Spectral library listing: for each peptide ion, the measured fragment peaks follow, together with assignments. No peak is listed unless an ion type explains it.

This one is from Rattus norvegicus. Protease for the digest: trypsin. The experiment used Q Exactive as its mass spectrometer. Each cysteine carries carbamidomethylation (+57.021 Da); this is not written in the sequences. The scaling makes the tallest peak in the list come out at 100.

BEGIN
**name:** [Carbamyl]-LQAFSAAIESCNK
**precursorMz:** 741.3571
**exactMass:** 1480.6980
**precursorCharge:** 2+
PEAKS
120.0810|21.4 = imm(F)
129.1020|39.9 = a1
157.0970|11.1 = b1
200.1020|12.3 = internal QA
261.1580|10.9 = y2
285.1550|100.0 = b2
356.1930|53.6 = b3
421.1850|15.4 = y3
508.2190|24.8 = y4
637.2570|18.9 = y5
750.3430|22.8 = y6
821.3750|27.4 = y7
892.4220|14.8 = y8
979.4400|50.3 = y9
1126.5100|26.2 = y10
1197.5730|18.6 = y11
END
Posterior probability: 90%

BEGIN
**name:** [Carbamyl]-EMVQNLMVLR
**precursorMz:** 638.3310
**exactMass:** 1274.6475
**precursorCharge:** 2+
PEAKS
101.0710|3.1 = imm(Q)
102.0550|14.4 = imm(E)
104.0530|22.5 = imm(M)
145.0610|13.8 = a1
173.0560|100.0 = b1
175.1190|18.2 = y1
203.1220|14.8 = internal MV-CO
228.1340|7.3 = internal VQ
231.1170|4.3 = internal MV
243.1100|3.3 = internal QN
276.0990|4.4 = a2
288.2020|13.0 = y2
304.0950|34.3 = b2
387.2700|16.8 = y3
403.1640|10.5 = b3
518.3090|22.1 = y4
631.3930|17.6 = y5
745.4360|50.8 = y6
758.3470|6.9 = b6
856.4670|26.0 = y7-NH3
873.4980|95.5 = y7
972.5670|23.9 = y8
1103.5890|13.4 = y9
END
Posterior probability: 90%